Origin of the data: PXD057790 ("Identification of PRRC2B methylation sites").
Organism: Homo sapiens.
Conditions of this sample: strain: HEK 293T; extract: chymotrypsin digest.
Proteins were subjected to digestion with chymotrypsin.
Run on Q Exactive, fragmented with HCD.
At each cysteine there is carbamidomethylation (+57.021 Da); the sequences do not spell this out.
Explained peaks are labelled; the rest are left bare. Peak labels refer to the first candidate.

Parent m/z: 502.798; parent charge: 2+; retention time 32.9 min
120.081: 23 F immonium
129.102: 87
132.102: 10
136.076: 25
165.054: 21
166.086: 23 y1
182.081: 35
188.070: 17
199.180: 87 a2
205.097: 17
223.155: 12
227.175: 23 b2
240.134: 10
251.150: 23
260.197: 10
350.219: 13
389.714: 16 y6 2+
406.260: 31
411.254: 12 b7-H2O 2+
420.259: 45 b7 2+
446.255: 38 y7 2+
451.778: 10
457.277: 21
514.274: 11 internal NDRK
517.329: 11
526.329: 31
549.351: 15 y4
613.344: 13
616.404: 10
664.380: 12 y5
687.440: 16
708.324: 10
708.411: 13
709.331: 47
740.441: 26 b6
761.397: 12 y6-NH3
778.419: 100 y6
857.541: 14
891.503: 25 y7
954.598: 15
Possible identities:
1) LLNDRKVF [near certain]
PTMs: none
Matched intensity: 47%
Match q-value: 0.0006
Observed mass: 1003.581 Da
Order not fixed by the main ion series: R5-K6